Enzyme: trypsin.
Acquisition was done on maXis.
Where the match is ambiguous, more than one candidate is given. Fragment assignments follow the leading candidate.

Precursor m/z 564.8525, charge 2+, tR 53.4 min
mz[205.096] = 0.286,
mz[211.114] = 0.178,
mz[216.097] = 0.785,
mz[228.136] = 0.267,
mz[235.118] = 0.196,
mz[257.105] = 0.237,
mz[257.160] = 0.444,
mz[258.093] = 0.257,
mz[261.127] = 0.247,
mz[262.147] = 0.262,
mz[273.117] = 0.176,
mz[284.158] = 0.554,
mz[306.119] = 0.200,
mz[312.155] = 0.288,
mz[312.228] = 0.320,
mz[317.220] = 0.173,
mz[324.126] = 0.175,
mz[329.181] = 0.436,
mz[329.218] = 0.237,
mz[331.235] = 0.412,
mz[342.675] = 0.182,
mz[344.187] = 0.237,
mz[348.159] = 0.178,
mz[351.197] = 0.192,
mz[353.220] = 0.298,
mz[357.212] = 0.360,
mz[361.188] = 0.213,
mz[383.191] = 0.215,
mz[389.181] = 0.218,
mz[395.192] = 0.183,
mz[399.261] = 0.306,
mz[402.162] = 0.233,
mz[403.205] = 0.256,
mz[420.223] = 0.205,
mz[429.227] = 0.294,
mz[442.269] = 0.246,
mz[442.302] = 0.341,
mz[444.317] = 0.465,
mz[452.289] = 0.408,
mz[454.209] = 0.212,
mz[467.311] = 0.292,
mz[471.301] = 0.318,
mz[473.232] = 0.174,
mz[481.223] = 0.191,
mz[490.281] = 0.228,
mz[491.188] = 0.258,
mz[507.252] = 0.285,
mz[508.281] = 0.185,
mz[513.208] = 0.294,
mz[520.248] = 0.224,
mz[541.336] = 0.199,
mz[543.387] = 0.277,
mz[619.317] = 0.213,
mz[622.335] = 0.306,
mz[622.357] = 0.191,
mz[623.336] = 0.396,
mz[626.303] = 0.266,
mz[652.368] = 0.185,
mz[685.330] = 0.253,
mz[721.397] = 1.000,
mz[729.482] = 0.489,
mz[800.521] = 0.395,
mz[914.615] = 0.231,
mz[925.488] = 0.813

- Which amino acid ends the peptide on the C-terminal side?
  K (lysine).

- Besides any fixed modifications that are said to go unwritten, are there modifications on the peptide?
  Modifications to report: none.

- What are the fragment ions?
  331.235 y3, 444.317 y4, 543.387 y5, 729.482 y7, 800.521 y8, 216.097 b2, 329.181 b3, 312.155 b3-17, 383.191 b4-17

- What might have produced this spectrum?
  TNLASVVLALK
ID confidence: 99%

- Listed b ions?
  b2 and b3.

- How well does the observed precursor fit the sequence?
  The calculated m/z is 564.8530, so the error is -0.9 ppm.

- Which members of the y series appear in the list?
  y3, y4, y5, y7 and y8.

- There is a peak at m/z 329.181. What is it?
  Assignment for m/z 329.181: b3, i.e. the first 3 residues (TNL), charge 1+.